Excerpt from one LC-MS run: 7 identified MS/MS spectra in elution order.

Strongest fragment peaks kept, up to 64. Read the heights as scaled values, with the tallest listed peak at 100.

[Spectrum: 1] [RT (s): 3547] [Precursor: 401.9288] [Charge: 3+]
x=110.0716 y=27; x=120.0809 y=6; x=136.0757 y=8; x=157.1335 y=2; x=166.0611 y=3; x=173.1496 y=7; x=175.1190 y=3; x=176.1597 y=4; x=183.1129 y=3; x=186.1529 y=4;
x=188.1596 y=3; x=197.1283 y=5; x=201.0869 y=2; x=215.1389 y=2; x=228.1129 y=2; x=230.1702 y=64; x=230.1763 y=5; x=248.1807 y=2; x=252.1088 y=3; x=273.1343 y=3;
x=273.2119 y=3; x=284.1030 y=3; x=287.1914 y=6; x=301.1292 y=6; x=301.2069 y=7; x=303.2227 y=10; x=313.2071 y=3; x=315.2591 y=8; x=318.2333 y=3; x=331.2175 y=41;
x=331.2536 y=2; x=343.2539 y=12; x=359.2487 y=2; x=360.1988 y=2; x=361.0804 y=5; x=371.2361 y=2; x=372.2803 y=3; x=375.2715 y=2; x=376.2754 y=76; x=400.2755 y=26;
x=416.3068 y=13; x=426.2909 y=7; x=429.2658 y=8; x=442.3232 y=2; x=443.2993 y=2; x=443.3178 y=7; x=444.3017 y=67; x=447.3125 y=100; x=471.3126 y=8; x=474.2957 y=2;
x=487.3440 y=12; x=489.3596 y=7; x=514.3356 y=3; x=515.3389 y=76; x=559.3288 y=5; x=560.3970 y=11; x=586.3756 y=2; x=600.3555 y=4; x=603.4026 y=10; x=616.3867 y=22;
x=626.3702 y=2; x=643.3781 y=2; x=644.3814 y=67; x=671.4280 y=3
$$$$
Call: (+229.16)-TLAEIAK(+229.16), 0.99
Modified residues: a TMT 6/10/11-plex tag on the N-terminus and a TMT 6/10/11-plex tag on K7; Molecular formula: C49[13C]8H100N10[15N]2O15; Observed mass: 1202.765 Da
Peak annotations: 376.2754 (y1); 447.3125 (y2); 560.3970 (y3); 331.2175 (b1); 444.3017 (b2); 515.3389 (b3); 644.3814 (b4); 359.2487 (y1-NH3); 671.4280 (y4-H2O); 426.2909 (b2-H2O); 626.3702 (b4-H2O); 303.2227 (a1); 416.3068 (a2); 487.3440 (a3); 616.3867 (a4); 201.0869 (internal-AE); 230.1702 (tag ion)

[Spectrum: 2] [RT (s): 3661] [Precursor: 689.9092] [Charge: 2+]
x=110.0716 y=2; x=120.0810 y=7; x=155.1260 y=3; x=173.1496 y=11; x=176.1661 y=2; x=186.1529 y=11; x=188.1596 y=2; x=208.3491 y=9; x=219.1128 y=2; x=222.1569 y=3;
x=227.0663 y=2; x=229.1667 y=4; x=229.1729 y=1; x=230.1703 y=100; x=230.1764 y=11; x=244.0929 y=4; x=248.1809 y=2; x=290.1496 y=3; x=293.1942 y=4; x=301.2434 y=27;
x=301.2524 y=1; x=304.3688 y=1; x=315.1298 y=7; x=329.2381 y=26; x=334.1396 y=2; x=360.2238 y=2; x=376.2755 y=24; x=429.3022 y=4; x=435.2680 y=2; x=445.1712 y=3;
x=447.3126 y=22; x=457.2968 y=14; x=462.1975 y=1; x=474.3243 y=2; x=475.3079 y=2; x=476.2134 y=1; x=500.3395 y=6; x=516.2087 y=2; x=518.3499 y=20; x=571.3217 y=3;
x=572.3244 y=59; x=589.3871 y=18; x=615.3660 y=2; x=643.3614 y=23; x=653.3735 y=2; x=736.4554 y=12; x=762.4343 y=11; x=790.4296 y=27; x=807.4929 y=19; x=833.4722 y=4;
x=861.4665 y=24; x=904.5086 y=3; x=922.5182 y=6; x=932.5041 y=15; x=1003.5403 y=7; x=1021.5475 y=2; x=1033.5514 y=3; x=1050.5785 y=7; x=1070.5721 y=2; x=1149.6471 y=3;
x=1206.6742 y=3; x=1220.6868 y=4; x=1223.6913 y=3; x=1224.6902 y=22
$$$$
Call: (+229.16)-VQDAFAAAK(+229.16), 0.99
Modified residues: a TMT 6/10/11-plex tag on the N-terminus and a TMT 6/10/11-plex tag on K9; Molecular formula: C57[13C]8H105N13[15N]2O17; Observed mass: 1377.804 Da
Peak annotations: 376.2755 (y1); 447.3126 (y2); 518.3499 (y3); 589.3871 (y4); 736.4554 (y5); 807.4929 (y6); 922.5182 (y7); 1050.5785 (y8); 329.2381 (b1); 457.2968 (b2); 572.3244 (b3); 643.3614 (b4); 790.4296 (b5); 861.4665 (b6); 932.5041 (b7); 1003.5403 (b8); 500.3395 (y3-H2O); 904.5086 (y7-H2O); 1033.5514 (y8-NH3); 301.2434 (a1); 429.3022 (a2); 615.3660 (a4); 762.4343 (a5); 833.4722 (a6); 219.1128 (internal-AF); 244.0929 (internal-QD); 290.1496 (internal-AFA); 315.1298 (internal-QDA); 334.1396 (internal-DAF); 462.1975 (internal-QDAF); 120.0810 (F immonium); 230.1703 (tag ion)

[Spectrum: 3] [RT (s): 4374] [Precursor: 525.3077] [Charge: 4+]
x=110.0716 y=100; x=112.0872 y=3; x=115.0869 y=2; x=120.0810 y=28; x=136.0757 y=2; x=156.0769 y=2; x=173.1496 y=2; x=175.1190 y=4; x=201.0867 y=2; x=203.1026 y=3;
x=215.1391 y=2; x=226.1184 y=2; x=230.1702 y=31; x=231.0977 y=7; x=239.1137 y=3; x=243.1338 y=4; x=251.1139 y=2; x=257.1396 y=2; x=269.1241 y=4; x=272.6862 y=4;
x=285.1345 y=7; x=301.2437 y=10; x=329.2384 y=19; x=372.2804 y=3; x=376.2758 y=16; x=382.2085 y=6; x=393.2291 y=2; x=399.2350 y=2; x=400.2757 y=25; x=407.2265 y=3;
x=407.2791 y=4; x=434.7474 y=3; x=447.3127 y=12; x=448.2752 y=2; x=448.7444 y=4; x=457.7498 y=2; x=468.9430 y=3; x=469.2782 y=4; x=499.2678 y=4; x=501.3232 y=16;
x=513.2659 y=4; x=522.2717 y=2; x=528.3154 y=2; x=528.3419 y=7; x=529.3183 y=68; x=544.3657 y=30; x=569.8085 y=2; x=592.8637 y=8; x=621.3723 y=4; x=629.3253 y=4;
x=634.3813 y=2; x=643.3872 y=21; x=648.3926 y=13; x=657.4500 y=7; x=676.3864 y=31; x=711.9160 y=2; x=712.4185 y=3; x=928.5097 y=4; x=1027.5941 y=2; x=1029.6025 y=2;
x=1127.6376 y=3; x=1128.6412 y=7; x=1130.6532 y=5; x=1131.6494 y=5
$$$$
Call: (+229.16)-VAEFHTELERLPAK(+229.16), 0.99
Modified residues: a TMT 6/10/11-plex tag on the N-terminus and a TMT 6/10/11-plex tag on K14; Molecular formula: C90[13C]8H158N22[15N]2O26; Observed mass: 2097.202 Da
Peak annotations: 376.2758 (y1); 447.3127 (y2); 544.3657 (y3); 272.6862 (y3++); 657.4500 (y4); 407.2791 (y5++); 528.3419 (y7++); 592.8637 (y8++); 643.3872 (y9++); 711.9160 (y10++); 393.2291 (y11++++); 329.2384 (b1); 400.2757 (b2); 529.3183 (b3); 676.3864 (b4); 407.2265 (b5++); 457.7498 (b6++); 522.2717 (b7++); 634.3813 (y9-H2O++); 448.7444 (b6-H2O++); 513.2659 (b7-H2O++); 569.8085 (b8-H2O++); 301.2437 (a1); 372.2804 (a2); 501.3232 (a3); 648.3926 (a4); 201.0867 (internal-AE); 203.1026 (internal-TE-CO); 215.1391 (internal-EL-CO); 231.0977 (internal-TE); 239.1137 (internal-HT); 243.1338 (internal-EL); 257.1396 (internal-FH-CO); 285.1345 (internal-FH); 399.2350 (internal-LER); 110.0716 (H immonium); 112.0872 (R-NH3 immonium); 120.0810 (F immonium); 230.1702 (tag ion); 712.4185 (y10++ isotope)

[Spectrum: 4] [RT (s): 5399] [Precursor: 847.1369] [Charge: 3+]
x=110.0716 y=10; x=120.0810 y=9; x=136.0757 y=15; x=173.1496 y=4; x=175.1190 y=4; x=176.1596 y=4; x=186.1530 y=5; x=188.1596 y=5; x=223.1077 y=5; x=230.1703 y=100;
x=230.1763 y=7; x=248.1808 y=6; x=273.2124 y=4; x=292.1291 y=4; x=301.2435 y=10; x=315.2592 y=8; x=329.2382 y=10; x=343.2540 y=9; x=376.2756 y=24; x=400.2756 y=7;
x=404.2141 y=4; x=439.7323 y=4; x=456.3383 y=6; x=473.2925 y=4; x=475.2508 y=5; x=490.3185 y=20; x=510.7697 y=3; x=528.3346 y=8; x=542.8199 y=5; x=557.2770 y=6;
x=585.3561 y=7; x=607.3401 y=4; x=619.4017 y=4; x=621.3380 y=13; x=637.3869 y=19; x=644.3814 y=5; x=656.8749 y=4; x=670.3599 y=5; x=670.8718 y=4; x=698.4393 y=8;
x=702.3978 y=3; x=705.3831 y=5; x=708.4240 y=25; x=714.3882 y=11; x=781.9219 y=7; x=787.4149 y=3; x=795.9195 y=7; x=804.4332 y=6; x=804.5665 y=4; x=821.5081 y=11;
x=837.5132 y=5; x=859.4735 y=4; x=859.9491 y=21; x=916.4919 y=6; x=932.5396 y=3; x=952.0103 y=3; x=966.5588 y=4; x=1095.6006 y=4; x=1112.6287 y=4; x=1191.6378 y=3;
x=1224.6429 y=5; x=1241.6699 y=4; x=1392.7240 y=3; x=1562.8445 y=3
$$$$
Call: (+229.16)-VAQGIREEEVSYQLAFNK(+229.16), 0.99
Modified residues: a TMT 6/10/11-plex tag on the N-terminus and a TMT 6/10/11-plex tag on K18; Molecular formula: C108[13C]8H185N27[15N]2O34; Observed mass: 2538.389 Da
Peak annotations: 376.2756 (y1); 490.3185 (y2); 637.3869 (y3); 708.4240 (y4); 821.5081 (y5); 329.2382 (b1); 400.2756 (b2); 528.3346 (b3); 585.3561 (b4); 698.4393 (b5); 1112.6287 (b8); 1241.6699 (b9); 621.3380 (b9++); 670.8718 (b10++); 714.3882 (b11++); 795.9195 (b12++); 859.9491 (b13++); 916.4919 (b14++); 952.0103 (b15++); 473.2925 (y2-NH3); 932.5396 (y6-NH3); 837.5132 (b6-NH3); 966.5588 (b7-NH3); 1095.6006 (b8-NH3); 1224.6429 (b9-NH3); 705.3831 (b11-H2O++); 301.2435 (a1); 292.1291 (internal-YQ); 120.0810 (F immonium); 136.0757 (Y immonium); 230.1703 (tag ion)

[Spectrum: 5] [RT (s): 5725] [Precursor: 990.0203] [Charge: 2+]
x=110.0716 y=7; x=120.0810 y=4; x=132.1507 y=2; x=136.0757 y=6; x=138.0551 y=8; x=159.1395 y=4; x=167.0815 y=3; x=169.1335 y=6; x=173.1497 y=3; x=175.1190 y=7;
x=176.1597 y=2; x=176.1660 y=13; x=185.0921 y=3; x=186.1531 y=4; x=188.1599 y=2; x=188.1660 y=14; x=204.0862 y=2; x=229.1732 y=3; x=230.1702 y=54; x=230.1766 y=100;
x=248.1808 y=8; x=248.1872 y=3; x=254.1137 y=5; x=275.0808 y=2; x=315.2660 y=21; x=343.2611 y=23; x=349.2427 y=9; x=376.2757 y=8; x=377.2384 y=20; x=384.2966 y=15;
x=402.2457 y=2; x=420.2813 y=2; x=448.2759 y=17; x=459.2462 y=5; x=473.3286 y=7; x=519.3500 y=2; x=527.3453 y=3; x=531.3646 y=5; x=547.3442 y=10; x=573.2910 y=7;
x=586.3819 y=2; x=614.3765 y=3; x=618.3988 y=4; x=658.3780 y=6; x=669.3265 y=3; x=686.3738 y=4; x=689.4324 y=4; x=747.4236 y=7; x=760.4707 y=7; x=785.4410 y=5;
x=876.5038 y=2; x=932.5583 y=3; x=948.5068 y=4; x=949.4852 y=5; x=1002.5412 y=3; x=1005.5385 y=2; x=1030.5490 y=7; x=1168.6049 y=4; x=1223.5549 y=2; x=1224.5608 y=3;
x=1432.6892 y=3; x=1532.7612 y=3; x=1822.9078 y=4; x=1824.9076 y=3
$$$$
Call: (+229.16)-FAVAESDC(+57.02)NLAVALNR, 0.99
Modified residues: a TMT 6/10/11-plex tag on the N-terminus and carbamidomethylation on C8; Molecular formula: C82[13C]4H140N23[15N]O27S; Observed mass: 1978.026 Da
Peak annotations: 175.1190 (y1); 402.2457 (y3); 1030.5490 (y9); 573.2910 (y10++); 1432.6892 (y13); 377.2384 (b1); 448.2759 (b2); 547.3442 (b3); 747.4236 (b5); 949.4852 (b7); 1223.5549 (b9); 349.2427 (a1); 420.2813 (a2); 519.3500 (a3); 120.0810 (F immonium); 230.1702 (tag ion); 1224.5608 (b9 isotope)

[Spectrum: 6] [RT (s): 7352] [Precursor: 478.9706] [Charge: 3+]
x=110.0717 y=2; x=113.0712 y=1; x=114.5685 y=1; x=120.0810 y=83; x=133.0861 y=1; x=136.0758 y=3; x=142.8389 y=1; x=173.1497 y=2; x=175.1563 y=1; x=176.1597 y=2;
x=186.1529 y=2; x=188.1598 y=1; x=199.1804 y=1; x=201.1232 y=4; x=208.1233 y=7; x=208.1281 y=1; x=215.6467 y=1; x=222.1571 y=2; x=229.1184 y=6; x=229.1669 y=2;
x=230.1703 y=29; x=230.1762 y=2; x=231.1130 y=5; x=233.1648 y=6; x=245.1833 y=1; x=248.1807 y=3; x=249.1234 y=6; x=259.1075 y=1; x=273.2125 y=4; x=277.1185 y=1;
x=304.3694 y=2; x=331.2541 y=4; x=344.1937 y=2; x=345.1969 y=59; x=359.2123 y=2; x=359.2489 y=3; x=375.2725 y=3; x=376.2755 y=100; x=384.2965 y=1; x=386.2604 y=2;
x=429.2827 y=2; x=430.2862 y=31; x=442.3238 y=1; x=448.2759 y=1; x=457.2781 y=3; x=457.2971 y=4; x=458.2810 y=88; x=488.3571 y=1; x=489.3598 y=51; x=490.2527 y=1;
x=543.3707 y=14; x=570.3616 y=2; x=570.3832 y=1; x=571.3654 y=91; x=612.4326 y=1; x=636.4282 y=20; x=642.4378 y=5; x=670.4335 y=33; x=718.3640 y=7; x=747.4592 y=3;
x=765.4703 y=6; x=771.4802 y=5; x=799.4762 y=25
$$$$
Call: (+229.16)-DIIVEFIK(+229.16), 0.99
Modified residues: a TMT 6/10/11-plex tag on the N-terminus and a TMT 6/10/11-plex tag on K8; Molecular formula: C63[13C]8H117N11[15N]2O17; Observed mass: 1433.890 Da
Peak annotations: 376.2755 (y1); 489.3598 (y2); 245.1833 (y2++); 636.4282 (y3); 765.4703 (y4); 345.1969 (b1); 458.2810 (b2); 571.3654 (b3); 670.4335 (b4); 799.4762 (b5); 359.2489 (y1-NH3); 747.4592 (y4-H2O); 430.2862 (a2); 543.3707 (a3); 642.4378 (a4); 771.4802 (a5); 201.1232 (internal-VE-CO); 229.1184 (internal-VE); 249.1234 (internal-EF-CO); 259.1075 (internal-EF-H2O); 277.1185 (internal-EF); 120.0810 (F immonium); 230.1703 (tag ion)

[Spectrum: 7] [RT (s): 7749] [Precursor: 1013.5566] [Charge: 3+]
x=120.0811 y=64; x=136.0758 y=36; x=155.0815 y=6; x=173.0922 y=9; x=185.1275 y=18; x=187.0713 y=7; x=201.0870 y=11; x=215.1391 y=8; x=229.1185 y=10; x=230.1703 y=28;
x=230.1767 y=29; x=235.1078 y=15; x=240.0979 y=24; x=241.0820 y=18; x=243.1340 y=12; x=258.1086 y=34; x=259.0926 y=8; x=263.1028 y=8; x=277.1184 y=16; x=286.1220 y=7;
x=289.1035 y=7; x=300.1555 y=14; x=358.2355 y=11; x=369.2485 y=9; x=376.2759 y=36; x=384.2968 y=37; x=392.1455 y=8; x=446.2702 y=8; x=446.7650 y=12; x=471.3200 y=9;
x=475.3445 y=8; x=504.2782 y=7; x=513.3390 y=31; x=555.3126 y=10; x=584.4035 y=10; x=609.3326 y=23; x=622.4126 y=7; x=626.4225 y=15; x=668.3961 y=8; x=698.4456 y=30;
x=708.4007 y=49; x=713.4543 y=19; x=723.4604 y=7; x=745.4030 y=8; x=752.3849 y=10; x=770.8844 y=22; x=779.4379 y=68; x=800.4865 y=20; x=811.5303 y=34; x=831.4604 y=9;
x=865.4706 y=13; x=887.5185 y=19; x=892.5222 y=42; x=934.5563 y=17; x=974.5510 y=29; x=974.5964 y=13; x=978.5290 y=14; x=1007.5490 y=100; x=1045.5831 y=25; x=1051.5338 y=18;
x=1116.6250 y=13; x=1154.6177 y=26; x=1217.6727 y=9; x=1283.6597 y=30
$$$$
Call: (+229.16)-EVM(+15.99)FLGELEEILDVIEPSQFVK(+229.16), 0.90
Modified residues: a TMT 6/10/11-plex tag on the N-terminus, oxidation on M3 and a TMT 6/10/11-plex tag on K22; Molecular formula: C134[13C]8H226N26[15N]2O42S; Observed mass: 3037.648 Da
Peak annotations: 376.2759 (y1); 475.3445 (y2); 622.4126 (y3); 934.5563 (y6); 1217.6727 (y19++); 752.3849 (b4); 865.4706 (b5); 1051.5338 (b7); 1045.5831 (y7-H2O); 1007.5490 (parent-H2O+++); 300.1555 (internal-LGE); 120.0811 (F immonium); 230.1703 (tag ion)

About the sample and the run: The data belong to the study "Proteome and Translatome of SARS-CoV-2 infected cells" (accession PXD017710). The sample under study is from Homo sapiens. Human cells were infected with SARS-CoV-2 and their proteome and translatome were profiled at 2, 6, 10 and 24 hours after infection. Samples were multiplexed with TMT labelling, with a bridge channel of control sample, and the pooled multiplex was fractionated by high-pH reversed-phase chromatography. enzyme=trypsin. Tandem mass spectra were obtained on Q Exactive HF by means of HCD fragmentation.